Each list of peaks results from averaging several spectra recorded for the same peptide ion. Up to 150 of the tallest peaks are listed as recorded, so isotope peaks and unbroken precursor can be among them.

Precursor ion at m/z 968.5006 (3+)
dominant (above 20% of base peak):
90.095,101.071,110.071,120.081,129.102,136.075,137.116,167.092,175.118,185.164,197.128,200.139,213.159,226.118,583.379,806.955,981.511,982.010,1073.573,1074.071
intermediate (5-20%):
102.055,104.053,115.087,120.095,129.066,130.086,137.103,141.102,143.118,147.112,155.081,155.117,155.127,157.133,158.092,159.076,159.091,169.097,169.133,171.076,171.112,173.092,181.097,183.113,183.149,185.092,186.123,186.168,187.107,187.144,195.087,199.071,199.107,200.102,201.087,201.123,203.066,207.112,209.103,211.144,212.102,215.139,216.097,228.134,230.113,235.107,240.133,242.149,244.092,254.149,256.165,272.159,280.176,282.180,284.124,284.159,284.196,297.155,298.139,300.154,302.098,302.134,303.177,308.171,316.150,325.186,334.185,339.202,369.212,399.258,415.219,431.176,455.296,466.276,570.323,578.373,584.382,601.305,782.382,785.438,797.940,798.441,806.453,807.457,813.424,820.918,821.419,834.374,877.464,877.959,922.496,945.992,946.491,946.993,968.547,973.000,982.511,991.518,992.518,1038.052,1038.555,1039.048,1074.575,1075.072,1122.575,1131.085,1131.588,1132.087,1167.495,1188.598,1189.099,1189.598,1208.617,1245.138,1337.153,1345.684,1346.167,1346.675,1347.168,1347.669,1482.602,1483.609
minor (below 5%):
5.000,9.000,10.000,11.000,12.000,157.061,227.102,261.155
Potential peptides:
1) IVSDLDDAIAHIR[Label:13C(6)15N(4)]EHGTQHSDAILTR[Label:13C(6)15N(4)] [very strong]
Modifications: a heavy SILAC label on R13 and a heavy SILAC label on R26; Matched intensity: 46%; Protein match: Gamma-glutamyl phosphate reductase (proA, P07004); Protein's organism: Escherichia coli; Residues whose order the peaks leave open: I1-V2, S3-D4, R13-E14, G16-Q18, S20-D21, A22-I23, L24-R26
Matched peaks: a2 (185.164) | y5 (583.379) | immonium H (110.071) | b2 (213.159) | y17^2+ (981.511) | y19^2+ (1073.573) | y19^2+ 13C (1074.071) | y17^2+ 13C (982.010) | immonium Q (101.071) | y24^2+ 13C (1346.675) | y24^2+ (1346.167) | y5 13C (584.382) | y20^2+ (1131.085) | y24^2+ 13C2 (1347.168) | y7 (785.438) | y20^2+ 13C (1131.588) | y18^2+ (1038.052) | y21^2+ (1188.598) | y19^2+ 13C2 (1074.575) | y17^2+ 13C2 (982.511) | y8 (922.496) | y16^2+ (945.992) | y21^2+ 13C (1189.099) | y20^2+ 13C2 (1132.087) | internal-VSD-18 (284.124) | y18^2+ 13C (1038.555) | b3-18 (282.180) | y22^2+ (1245.138) | y21^2+ 13C2 (1189.598) | y16^2+ 13C (946.491) | y15^2+ (877.464) | immonium E (102.055) | y24^2+ 13C3 (1347.669) | internal-SDL (316.150) | internal-VSD (302.134) | internal-DAI (300.154) | a2 13C (186.168) | y12 (1345.684) | y14^2+ (820.918) | y11 (1208.617) | y19^2+ 13C3 (1075.072) | y17-17^2+ (973.000) | y3 (399.258) | b4 (415.219) | internal-DDA (302.098) | y14^2+ 13C (821.419) | internal-SDLD (431.176) | y20-17^2+ (1122.575) | y15^2+ 13C (877.959) | internal-SDL-18 (298.139) | y18^2+ 13C2 (1039.048) | internal-AIA (256.165) | y24-18^2+ (1337.153) | y16^2+ 13C2 (946.993)

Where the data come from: organism=Escherichia coli. The spectra were recorded with HCD fragmentation.